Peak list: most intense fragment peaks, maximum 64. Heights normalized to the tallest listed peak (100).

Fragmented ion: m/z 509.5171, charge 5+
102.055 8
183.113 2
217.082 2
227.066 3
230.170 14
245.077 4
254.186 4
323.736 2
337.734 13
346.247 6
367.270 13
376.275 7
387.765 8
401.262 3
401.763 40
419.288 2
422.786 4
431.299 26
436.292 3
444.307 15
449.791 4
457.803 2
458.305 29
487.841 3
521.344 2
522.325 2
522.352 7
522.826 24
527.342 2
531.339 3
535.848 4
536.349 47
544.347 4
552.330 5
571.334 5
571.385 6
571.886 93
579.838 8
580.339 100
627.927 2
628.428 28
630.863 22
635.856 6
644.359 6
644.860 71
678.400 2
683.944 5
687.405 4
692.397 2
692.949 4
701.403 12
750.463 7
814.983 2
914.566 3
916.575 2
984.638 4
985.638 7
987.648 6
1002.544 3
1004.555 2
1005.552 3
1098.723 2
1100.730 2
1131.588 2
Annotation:
376.28 → y1
367.27 → y2 2+
431.30 → y3 2+
487.84 → y4 2+
522.35 → y5 2+
571.89 → y6 2+
628.43 → y7 2+
419.29 → y7 3+
692.95 → y8 2+
750.46 → y9 2+
814.98 → y10 2+
337.73 → b2 2+
401.76 → b3 2+
458.31 → b4 2+
522.83 → b5 2+
580.34 → b6 2+
644.86 → b7 2+
701.40 → b8 2+
422.79 → y3-NH3 2+
683.94 → y8-H2O 2+
449.79 → b4-NH3 2+
571.33 → b6-H2O 2+
635.86 → b7-H2O 2+
692.40 → b8-H2O 2+
183.11 → internal-S(-18.01)L
217.08 → internal-ED-CO
227.07 → internal-ED-H2O
245.08 → internal-ED
102.06 → immonium E
230.17 → whole tag
Peptide candidates:
1. (+229.16)-SK(+229.16)QLEDELVS(-18.01)LQK(+229.16)K(+229.16): 90%
Mods: a TMT 6/10/11-plex tag on the N-terminus, a TMT 6/10/11-plex tag on K2, dehydration on S10, a TMT 6/10/11-plex tag on K13 and a TMT 6/10/11-plex tag on K14
Share of listed intensity explained: 73%
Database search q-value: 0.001
Source protein: Tropomyosin alpha-1 chain (Tpm1, P58771)
Residues: 36-49
Organism: Mus musculus
Measured neutral mass: 2542.549 Da

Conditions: Taxon: Mus musculus. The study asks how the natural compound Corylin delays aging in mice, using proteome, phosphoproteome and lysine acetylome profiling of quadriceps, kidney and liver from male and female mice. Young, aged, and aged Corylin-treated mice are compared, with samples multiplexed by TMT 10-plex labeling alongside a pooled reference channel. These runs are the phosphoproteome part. Conditions of this sample: strain: C57BL/6J; material: quadriceps muscle; extract: TiO2 phosphopeptide enrichment (acetyl-lysine flow-through); sex: female; mixed groups: young, aged, aged + Corylin, pooled reference. The digestion used trypsin. Tandem mass spectra were obtained on Orbitrap Fusion Lumos.